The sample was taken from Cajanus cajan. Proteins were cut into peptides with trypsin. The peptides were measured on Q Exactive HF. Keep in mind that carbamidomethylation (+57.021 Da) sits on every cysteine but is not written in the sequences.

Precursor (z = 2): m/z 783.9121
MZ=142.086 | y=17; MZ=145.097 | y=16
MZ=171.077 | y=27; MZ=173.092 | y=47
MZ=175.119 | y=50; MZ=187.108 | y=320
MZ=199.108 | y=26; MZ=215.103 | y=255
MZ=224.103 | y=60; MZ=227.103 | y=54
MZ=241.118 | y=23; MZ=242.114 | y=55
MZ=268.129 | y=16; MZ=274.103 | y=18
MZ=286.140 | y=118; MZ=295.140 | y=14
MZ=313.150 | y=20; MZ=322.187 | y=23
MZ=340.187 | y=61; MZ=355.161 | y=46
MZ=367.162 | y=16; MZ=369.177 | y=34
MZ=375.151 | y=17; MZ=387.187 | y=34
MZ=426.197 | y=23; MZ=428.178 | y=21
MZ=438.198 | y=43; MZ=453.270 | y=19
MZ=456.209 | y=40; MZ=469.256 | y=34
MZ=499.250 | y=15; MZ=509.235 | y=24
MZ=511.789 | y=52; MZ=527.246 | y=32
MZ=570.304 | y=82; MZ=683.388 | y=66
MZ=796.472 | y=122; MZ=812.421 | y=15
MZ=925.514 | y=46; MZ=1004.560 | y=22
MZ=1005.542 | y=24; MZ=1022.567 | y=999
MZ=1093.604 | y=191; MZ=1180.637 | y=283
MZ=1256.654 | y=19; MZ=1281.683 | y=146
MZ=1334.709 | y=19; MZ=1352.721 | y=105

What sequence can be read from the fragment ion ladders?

The precursor's neutral mass is 1565.810 Da, given m/z 783.9121 and charge 2+.

y series from the C-terminal end, starting value H2O + H+ (19.018):
y1 175.119: +156.101 = R
y2 322.187: +147.068 = F
y3 469.256: +147.069 = F
y4 570.304: +101.048 = T
y5 683.388: +113.084 = L/I
y6 796.472: +113.084 = L/I
y7 925.514: +129.042 = E
y8 1022.567: +97.053 = P
y9 1093.604: +71.037 = A
y10 1180.637: +87.033 = S
y11 1281.683: +101.046 = T
y12 1352.721: +71.038 = A
Delta mass, final y ion to intact peptide (MH+): 214.10 = a gap consistent with D + V

From a start of one proton (1.007), the b ions read from the N-terminal end:
b2 215.103: +214.096 = a gap consistent with D + V
b3 286.140: +71.037 = A
b4 387.187: +101.047 = T

These singly charged ions give only part of the sequence: <214.096>ATSAPELLTFFR. L stands for leucine or isoleucine, which have the same mass.

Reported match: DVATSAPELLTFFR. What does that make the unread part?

Gap 214.096 -> DV (214.095)
Its calculated mass is 1565.809 Da, and the precursor gives 1565.810.

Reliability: 99%
Labelled peaks:
145.097,AT-CO internal
173.092,AT internal
175.119,y1
187.108,a2
199.108,PE-CO internal
215.103,b2
227.103,PE internal
268.129,b3-H2O
286.140,b3
322.187,y2
340.187,PEL internal
369.177,b4-H2O
387.187,b4
453.270,PELL internal
456.209,b5-H2O
469.256,y3
511.789,y8++
527.246,b6-H2O
570.304,y4
683.388,y5
796.472,y6
925.514,y7
1004.560,y8-H2O
1005.542,y8-NH3
1022.567,y8
1093.604,y9
1180.637,y10
1281.683,y11
1334.709,y12-H2O
1352.721,y12